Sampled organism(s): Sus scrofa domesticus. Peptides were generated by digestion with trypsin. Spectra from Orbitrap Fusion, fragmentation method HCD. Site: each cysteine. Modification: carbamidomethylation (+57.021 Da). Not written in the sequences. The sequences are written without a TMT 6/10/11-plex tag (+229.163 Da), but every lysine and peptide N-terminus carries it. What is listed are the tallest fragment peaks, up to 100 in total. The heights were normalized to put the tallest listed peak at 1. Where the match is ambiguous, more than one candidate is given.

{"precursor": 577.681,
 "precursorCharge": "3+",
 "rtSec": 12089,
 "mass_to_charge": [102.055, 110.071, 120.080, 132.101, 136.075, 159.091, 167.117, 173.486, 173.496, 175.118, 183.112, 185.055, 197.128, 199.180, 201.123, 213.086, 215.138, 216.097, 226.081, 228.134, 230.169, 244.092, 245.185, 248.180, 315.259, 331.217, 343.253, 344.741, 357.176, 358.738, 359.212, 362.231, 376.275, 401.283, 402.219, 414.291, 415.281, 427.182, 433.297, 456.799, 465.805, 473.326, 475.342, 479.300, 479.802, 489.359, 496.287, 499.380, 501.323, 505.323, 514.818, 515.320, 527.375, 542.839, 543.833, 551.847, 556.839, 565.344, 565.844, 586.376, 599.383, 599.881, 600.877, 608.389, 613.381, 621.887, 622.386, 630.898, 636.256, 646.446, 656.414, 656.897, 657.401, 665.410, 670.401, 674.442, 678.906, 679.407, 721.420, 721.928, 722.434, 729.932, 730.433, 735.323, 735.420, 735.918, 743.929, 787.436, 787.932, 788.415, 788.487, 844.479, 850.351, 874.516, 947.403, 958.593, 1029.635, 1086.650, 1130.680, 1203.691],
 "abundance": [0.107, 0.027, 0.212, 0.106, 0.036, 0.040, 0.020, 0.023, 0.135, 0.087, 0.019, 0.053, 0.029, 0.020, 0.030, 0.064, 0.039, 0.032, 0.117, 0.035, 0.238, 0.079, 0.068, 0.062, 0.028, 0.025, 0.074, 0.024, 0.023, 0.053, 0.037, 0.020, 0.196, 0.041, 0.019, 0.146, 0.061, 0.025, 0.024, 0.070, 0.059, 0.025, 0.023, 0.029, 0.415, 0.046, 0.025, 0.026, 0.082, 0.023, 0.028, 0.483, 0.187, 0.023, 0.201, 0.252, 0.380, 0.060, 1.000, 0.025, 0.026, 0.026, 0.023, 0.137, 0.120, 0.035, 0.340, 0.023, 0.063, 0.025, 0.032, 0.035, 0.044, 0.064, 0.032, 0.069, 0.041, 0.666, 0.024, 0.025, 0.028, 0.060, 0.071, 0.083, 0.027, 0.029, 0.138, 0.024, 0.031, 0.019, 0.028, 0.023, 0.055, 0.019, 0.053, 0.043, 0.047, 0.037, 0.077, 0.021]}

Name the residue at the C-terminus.
Residue: leucine or isoleucine (L/I).

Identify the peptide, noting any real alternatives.
1. EKLEATINELI	firm

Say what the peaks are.
132.101 y1 | 245.185 y2 | 359.212 b1 | 358.738 b2^2+ | 415.281 b3^2+ | 958.593 b4 | 479.802 b4^2+ | 1029.635 b5 | 515.320 b5^2+ | 1130.680 b6 | 565.844 b6^2+ | 622.386 b7^2+ | 679.407 b8^2+ | 743.929 b9^2+ | 556.839 b6-H2O^2+ | 613.381 b7-H2O^2+ | 670.401 b8-H2O^2+ | 735.420 b9-NH3^2+ | 331.217 a1 | 197.128 internal-TI-H2O | 215.138 internal-TI | 216.097 internal-NE-CO | 226.081 internal-NE-H2O | 228.134 internal-IN | 244.092 internal-NE | 357.176 internal-INE | 102.055 E immonium | 230.169 intact tag | 735.918 b9-NH3^2+ isotope

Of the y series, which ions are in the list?
y1 and y2.

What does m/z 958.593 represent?
Assignment for m/z 958.593: b4, i.e. the first 4 residues (EKLE), charge 1+.

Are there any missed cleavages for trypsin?
Missed cleavage count: 1; located after K2.